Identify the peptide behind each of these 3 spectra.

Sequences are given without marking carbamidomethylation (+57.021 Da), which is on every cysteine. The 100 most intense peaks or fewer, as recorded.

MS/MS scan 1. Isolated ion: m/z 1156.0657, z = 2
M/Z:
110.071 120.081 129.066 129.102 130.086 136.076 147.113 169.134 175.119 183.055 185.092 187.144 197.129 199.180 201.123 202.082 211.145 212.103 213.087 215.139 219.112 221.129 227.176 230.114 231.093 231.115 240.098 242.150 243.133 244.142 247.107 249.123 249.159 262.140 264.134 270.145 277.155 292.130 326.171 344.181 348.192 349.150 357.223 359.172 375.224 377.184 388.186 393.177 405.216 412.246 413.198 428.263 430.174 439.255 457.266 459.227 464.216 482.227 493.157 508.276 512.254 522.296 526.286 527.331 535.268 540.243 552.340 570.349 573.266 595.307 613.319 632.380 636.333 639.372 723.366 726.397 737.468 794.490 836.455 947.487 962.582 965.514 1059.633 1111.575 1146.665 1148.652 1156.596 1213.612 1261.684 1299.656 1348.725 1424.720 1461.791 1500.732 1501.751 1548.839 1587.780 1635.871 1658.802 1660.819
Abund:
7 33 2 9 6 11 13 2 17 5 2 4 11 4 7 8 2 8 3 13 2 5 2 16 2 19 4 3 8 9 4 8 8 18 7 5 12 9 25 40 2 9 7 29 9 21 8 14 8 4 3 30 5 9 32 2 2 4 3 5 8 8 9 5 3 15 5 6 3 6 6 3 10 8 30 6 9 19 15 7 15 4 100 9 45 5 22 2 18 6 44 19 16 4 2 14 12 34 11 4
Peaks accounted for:
imm(F)	120.08
y1-H2O	129.10
y1-NH3	130.09
imm(Y)	136.08
y1	147.11
a2	221.13
b2-H2O	231.12
b2	249.12
y2	262.14
int. YLA	348.19
int. SNF	349.15
b3-H2O	359.17
y3	375.22
b3	377.18
int. TQY	393.18
int. QYL	405.22
int. STFQ	464.22
a4	512.25
y4	522.30
b4	540.24
y5	636.33
y6	723.37
y7	836.46
y8-NH3	947.49
y9	1111.58
y11	1299.66
y13	1500.73
y14	1587.78
y15	1658.80
Best candidate: FTQYLASSNSTFQLSNFLDK
Confidence: 99%
Theoretical neutral mass: 2310.1168 Da

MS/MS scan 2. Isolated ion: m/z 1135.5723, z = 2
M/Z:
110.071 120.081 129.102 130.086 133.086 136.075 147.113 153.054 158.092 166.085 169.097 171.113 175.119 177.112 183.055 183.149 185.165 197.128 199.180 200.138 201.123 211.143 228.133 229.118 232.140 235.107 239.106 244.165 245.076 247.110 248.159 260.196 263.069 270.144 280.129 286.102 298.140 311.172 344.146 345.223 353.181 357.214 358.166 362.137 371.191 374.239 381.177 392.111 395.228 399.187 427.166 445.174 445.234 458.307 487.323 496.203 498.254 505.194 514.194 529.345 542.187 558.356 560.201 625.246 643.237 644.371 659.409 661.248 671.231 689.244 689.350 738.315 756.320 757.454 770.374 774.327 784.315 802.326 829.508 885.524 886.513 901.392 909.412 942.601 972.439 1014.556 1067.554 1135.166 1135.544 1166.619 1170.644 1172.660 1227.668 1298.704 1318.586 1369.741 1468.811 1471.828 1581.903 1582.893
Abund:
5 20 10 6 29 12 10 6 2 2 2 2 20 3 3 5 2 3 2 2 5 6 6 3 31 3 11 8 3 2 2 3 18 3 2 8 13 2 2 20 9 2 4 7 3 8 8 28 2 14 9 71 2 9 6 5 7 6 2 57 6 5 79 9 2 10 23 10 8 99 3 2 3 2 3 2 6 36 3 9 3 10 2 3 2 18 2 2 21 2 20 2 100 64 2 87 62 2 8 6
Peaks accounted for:
y1-NH3	158.09
int. VA	171.11
y1	175.12
int. VE-CO	201.12
int. VE	229.12
y2	232.14
int. DE	245.08
int. VM[Oxidation]	247.11
int. M[Oxidation]D	263.07
a3	270.14
b3-H2O	280.13
b3	298.14
y3	345.22
int. EQL-H2O	353.18
int. VM[Oxidation]D	362.14
int. EQL	371.19
b4-CH4SO	381.18
int. M[Oxidation]DE	392.11
b4-H2O	427.17
b4	445.17
y4	458.31
b5-CH4SO	496.20
int. M[Oxidation]DEI	505.19
y5	529.35
b5-H2O	542.19
b5	560.20
b6-CH4SO	625.25
y6	644.37
a6	661.25
b6-H2O	671.23
b6	689.24
y7	757.45
a7	774.33
b7-H2O	784.32
b7	802.33
b8	901.39
b9	972.44
y9	1014.56
y11	1170.64
y12	1227.67
y13	1298.70
y14	1369.74
y15	1468.81
y16	1581.90
Best candidate: [Gln->pyro-Glu]-QSVM[Oxidation]DEIVAAGGVEQLDALLGR
Confidence: 99%
Theoretical neutral mass: 2269.1260 Da

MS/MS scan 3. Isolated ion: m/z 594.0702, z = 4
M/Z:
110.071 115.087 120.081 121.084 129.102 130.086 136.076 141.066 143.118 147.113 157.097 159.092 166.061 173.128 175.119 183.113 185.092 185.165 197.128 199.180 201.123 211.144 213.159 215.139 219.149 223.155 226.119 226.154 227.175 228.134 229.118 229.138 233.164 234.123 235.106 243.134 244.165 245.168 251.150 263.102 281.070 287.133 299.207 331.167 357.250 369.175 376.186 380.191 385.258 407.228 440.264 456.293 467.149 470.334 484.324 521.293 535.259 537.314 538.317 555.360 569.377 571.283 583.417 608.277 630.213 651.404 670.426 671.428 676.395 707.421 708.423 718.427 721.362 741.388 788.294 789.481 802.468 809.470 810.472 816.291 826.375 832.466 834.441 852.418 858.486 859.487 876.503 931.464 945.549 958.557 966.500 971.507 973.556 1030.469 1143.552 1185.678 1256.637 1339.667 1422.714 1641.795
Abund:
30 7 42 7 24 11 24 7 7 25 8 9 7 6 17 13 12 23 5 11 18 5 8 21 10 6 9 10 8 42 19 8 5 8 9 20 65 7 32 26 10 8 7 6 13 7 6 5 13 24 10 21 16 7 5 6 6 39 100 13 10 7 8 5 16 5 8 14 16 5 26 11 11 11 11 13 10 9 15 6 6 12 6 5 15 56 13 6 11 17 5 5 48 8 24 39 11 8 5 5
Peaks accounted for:
imm(H)	110.07
y1-H2O	129.10
y1-NH3	130.09
y1	147.11
a2	223.16
y2-H2O	226.15
y2	244.17
y2 M+1	245.17
b2	251.15
y3	357.25
b3	380.19
y4	470.33
y5	583.42
b5	608.28
b6	721.36
b7	834.44
b8	971.51
b10	1143.55
b11	1256.64
b12-H2O	1339.67
b15-H2O	1641.80
Best candidate: LHENNIIHGDLTTSNMLLIPK
Confidence: 99%
Theoretical neutral mass: 2372.2522 Da

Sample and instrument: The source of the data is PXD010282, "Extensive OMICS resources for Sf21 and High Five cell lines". Species listed for the study: Spodoptera frugiperda and Trichoplusia ni. Protease used: trypsin. Note that fragments of known charge are reported as if singly charged.